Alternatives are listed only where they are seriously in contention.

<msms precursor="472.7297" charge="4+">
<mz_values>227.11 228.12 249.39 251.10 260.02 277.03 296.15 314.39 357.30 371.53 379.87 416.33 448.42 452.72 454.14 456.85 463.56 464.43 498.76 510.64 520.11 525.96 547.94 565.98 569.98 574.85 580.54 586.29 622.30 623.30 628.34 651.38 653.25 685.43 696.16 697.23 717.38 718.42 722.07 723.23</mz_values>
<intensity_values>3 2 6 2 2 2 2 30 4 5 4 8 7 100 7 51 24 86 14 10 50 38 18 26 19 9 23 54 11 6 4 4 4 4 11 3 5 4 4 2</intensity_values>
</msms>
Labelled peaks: 314.39 y2 +YK[+4.0251]; 580.54 y4 +HE; 565.98 y8++; 622.30 y9++ +L; 696.16 y10++ +F; 464.43 y10+++; 547.94 y12+++ +LH; 586.29 y13+++ +D; 525.96 b12+++
Leading candidate: K[+4.0251]DLHFLM[+15.9949]EC[+57.0215]NHEYK[+4.0251] (99%)
Molecular formula: C82H114[2H]8N22O25S2
Calculated monoisotopic mass: 1886.8895 Da
Precursor mass error: +0.1 ppm
Bonds covered: 7 of 13
Protein: Sorting nexin-9 (SNX9, Q9Y5X1)
Protein positions: 484-497
Species: Homo sapiens
Observed mass: 1886.890 Da
Residues the ladder does not order: L3-H4, M7-N10, H11-E12, Y13-K14

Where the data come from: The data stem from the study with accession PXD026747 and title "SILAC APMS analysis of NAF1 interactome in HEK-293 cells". The sample material stems from Homo sapiens. The sample: strain: Flp-In T-REx 293; material: cells; time: 3 h induction. For digestion, trypsin was used. Analysis was carried out on LTQ Orbitrap Elite. Expect fragment mass errors of up to 0.5 m/z.